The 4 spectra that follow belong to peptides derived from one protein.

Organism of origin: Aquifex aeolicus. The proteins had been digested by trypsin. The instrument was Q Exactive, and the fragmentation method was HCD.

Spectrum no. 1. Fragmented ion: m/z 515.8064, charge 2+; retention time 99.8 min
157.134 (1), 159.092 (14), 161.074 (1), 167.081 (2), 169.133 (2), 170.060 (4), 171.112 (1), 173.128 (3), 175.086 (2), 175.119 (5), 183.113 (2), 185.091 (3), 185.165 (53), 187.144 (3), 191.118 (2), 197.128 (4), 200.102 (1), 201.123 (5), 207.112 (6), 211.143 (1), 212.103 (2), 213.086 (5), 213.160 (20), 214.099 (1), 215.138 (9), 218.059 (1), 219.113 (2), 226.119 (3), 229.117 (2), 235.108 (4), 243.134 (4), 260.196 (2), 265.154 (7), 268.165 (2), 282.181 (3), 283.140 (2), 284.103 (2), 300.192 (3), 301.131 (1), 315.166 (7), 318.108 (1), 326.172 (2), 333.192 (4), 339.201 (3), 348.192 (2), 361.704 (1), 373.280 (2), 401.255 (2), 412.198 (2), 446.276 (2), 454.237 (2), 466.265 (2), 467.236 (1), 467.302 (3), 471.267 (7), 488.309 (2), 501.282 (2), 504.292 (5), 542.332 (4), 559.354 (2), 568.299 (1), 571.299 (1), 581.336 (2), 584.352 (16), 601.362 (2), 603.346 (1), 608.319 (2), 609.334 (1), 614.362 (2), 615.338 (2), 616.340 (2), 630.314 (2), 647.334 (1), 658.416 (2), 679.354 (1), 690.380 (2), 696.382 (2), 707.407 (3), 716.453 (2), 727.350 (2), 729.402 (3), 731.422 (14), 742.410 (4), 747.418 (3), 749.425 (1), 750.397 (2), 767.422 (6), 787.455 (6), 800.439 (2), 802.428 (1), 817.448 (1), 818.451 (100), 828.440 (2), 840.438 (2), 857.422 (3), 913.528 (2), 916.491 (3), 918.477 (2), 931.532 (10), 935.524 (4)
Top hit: VLSFLRPQA
Certainty: 0.99
Competing matches: nothing close
Matched peaks: 173.13 internal LS-CO, 183.11 internal LS-H2O, 185.17 a2, 200.10 y2-H2O, 201.12 internal LS, 207.11 internal SF-CO, 213.16 b2, 226.12 internal PQ, 235.11 internal SF, 282.18 b3-H2O, 300.19 b3, 315.17 y3, 348.19 internal LSF, 454.24 y4-NH3, 471.27 y4, 504.29 internal SFLR, 542.33 b5-H2O, 584.35 y5, 716.45 b6, 731.42 y6, 800.44 y7-H2O, 818.45 y7, 913.53 y8-H2O, 931.53 y8

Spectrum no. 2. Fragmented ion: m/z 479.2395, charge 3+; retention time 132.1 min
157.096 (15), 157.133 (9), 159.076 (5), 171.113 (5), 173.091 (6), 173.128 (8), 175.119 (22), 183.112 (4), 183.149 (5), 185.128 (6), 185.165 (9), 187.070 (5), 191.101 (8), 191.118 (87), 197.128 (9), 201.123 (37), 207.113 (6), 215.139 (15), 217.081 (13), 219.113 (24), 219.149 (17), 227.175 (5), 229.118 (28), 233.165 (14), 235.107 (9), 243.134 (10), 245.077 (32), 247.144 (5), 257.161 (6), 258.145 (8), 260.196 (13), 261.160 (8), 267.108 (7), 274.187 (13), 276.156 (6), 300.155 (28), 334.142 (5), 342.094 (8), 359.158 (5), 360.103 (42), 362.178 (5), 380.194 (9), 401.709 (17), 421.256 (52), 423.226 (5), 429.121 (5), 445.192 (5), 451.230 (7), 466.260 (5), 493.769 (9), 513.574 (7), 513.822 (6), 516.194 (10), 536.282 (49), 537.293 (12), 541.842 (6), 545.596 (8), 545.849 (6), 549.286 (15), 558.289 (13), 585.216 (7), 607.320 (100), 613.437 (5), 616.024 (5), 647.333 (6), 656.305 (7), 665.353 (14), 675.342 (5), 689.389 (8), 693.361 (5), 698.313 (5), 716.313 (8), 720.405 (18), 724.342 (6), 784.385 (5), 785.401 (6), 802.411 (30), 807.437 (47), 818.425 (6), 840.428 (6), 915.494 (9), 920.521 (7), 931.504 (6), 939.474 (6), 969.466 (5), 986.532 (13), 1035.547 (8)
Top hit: GVDEDISIADFVR
Certainty: 0.99
Competing matches: nothing close
Matched peaks: 157.10 b2, 175.12 y1, 257.16 y2-NH3, 274.19 y2, 300.16 internal IAD, 334.14 internal ADF, 342.09 internal DED-H2O, 360.10 internal DED, 421.26 y3, 445.19 internal EDIS, 516.19 b5, 536.28 y4, 607.32 y5, 716.31 b7, 720.41 y6, 807.44 y7, 920.52 y8, 1035.55 y9

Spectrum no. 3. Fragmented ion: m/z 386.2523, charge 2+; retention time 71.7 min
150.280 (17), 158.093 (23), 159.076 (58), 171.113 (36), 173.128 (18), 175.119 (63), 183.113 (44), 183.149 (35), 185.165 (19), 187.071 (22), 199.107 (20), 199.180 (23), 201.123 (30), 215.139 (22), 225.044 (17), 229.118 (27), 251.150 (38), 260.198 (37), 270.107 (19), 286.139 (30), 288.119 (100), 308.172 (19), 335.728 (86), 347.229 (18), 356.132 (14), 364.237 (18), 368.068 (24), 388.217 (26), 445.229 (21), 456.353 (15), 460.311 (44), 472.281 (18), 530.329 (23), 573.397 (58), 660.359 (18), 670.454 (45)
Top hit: TPLLSLK
Certainty: 0.99
Competing matches: nothing close
Matched peaks: 171.11 a2, 199.11 b2, 260.20 y2, 335.73 y6++, 347.23 y3, 460.31 y4, 573.40 y5, 670.45 y6

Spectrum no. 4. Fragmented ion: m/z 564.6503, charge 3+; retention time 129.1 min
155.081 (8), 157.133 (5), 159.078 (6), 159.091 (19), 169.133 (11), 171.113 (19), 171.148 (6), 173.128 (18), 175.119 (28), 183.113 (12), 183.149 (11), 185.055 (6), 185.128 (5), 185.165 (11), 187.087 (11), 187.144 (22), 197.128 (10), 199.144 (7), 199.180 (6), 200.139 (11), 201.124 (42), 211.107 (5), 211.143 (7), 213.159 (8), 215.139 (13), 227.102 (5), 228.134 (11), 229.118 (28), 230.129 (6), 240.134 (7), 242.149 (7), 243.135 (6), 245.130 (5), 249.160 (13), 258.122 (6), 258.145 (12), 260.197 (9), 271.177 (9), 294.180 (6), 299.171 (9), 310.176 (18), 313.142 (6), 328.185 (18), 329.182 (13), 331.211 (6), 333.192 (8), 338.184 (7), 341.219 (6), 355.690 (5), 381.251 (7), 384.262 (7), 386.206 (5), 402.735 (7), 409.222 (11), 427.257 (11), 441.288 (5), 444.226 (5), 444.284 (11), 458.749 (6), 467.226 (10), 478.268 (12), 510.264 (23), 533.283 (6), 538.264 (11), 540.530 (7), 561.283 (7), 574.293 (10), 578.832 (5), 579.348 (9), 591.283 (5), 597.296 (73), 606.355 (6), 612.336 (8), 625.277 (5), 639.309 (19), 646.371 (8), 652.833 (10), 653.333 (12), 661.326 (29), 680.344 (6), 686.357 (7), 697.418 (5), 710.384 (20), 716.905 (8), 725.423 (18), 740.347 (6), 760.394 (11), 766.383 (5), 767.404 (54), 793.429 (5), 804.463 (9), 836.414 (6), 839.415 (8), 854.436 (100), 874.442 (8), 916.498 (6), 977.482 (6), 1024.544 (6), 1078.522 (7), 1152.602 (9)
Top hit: EVVVIGAGISGLSTAYR
Certainty: 0.99
Competing matches: nothing close
Matched peaks: 171.11 internal IG, 171.15 internal VV-CO, 175.12 y1, 185.17 internal VI-CO, 199.14 internal VV, 201.12 a2, 211.11 b2-H2O, 213.16 internal VI, 229.12 b2, 240.13 internal GIS-H2O, 242.15 internal IGA, 258.15 internal GIS, 299.17 internal IGAG, 310.18 b3-H2O, 328.19 b3, 329.18 internal AGIS, 338.18 y2, 341.22 internal VIGA, 355.69 y6++, 409.22 y3, 427.26 b4, 510.26 y4, 579.35 b6-H2O, 597.30 y5, 710.38 y6, 725.42 b8, 767.40 y7, 836.41 y8-H2O, 854.44 y8, 1024.54 y10, 1152.60 y12

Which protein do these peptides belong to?
Coproporphyrinogen III oxidase (hemG, O67814).

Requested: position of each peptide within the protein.
EVVVIGAGISGLSTAYR (5-21), TPLLSLK (107-113), GVDEDISIADFVR (126-138), VLSFLRPQA (428-436).

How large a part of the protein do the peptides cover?
46/436 residues (11%).